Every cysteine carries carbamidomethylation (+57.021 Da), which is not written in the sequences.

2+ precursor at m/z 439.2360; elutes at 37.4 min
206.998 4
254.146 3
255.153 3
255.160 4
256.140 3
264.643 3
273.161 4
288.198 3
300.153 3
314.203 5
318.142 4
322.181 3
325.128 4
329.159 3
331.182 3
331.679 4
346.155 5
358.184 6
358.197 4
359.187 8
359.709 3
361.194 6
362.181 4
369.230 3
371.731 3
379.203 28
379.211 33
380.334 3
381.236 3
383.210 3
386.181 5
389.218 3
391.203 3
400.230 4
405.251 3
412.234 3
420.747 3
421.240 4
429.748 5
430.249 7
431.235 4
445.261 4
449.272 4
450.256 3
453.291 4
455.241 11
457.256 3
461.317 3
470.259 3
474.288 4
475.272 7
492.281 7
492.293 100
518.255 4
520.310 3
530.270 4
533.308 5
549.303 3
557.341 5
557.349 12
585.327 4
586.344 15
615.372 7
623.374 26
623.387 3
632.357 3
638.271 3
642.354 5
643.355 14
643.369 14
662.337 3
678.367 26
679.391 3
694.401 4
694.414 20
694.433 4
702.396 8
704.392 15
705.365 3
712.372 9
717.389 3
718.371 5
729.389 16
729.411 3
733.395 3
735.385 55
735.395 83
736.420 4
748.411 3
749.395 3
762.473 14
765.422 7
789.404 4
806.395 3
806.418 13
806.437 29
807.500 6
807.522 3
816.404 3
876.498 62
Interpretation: AAGWIGFR [confident, 99%]
Intensity explained: 33% | Backbone bonds with an ion: 5 of 7
Peak annotations:
- y3, 379.211
- y4, 492.293
- y5, 678.367
- y6, 735.395
- y7, 806.437
- b4, 386.181
- y3-NH3, 362.181
- y4-NH3, 475.272
- y5-NH3 2+, 331.182
- y6-NH3, 718.371
- y7-NH3, 789.404

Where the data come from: The origin of the sample is Chryseobacterium nematophagum. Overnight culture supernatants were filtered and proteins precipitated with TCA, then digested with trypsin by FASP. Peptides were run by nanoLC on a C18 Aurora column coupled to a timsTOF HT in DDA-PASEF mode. Conditions of this sample: material: culture supernatant (secreted proteins); genotype: wild type; time: overnight culture; extract: TCA precipitation. The proteins had been digested by trypsin. The spectra were recorded on timsTOF HT.